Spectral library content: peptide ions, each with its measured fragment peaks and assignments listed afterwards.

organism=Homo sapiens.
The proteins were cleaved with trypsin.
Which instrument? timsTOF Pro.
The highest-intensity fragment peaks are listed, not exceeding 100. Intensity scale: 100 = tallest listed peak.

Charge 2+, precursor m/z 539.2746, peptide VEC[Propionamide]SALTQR
```text
1. 202.130 / 4
2. 249.161 / 14
3. 259.096 / 7
4. 272.171 / 7
5. 276.103 / 6
6. 285.166 / 4 [y2-H2O]
7. 286.101 / 4
8. 289.164 / 5
9. 317.151 / 8
10. 324.725 / 4
11. 325.136 / 4
12. 331.152 / 4
13. 344.672 / 4
14. 347.684 / 4
15. 355.110 / 6
16. 379.719 / 5
17. 386.158 / 6
18. 387.207 / 7
19. 396.693 / 4
20. 398.232 / 4
21. 399.683 / 8
22. 403.170 / 5 [b3]
23. 404.229 / 18 [y3]
24. 405.210 / 8
25. 425.212 / 8 [y7^2+]
26. 430.208 / 4
27. 437.671 / 5
28. 438.766 / 5
29. 448.134 / 4
30. 454.710 / 5
31. 457.241 / 7
32. 457.255 / 51
33. 466.721 / 5
34. 472.228 / 4
35. 473.181 / 6
36. 476.252 / 8
37. 478.744 / 5
38. 481.151 / 4
39. 482.230 / 6
40. 483.741 / 4
41. 487.218 / 4
42. 498.249 / 6
43. 499.285 / 6
44. 510.742 / 5
45. 513.228 / 4
46. 517.248 / 7
47. 517.313 / 24 [y4]
48. 519.327 / 5
49. 530.764 / 4 [precursor-NH3^2+]
50. 531.182 / 6
51. 543.273 / 9
52. 557.236 / 4
53. 568.300 / 5
54. 569.295 / 10
55. 573.286 / 9
56. 577.283 / 5
57. 584.288 / 4
58. 588.346 / 37 [y5]
59. 589.360 / 4
60. 604.275 / 7
61. 605.298 / 7
62. 614.335 / 4
63. 628.254 / 4
64. 629.269 / 4
65. 629.299 / 13
66. 630.304 / 21
67. 632.329 / 5
68. 644.296 / 7
69. 648.282 / 7
70. 657.366 / 5 [y6-H2O]
71. 662.311 / 12
72. 664.305 / 4
73. 673.326 / 31
74. 675.380 / 73 [y6]
75. 677.377 / 9
76. 696.294 / 5
77. 701.258 / 6
78. 717.362 / 5
79. 726.385 / 8
80. 729.387 / 12
81. 734.393 / 5
82. 745.319 / 4
83. 784.352 / 6
84. 796.350 / 4
85. 798.376 / 5
86. 802.368 / 54
87. 807.346 / 6
88. 815.377 / 18
89. 827.414 / 7
90. 847.389 / 4
91. 849.425 / 100 [y7]
92. 862.435 / 6
93. 960.475 / 5 [y8-H2O]
94. 965.423 / 5
95. 966.458 / 5
96. 977.443 / 4
97. 977.460 / 4
98. 978.443 / 5
99. 978.463 / 9 [y8]
100. 979.478 / 12
```
Posterior probability: 99%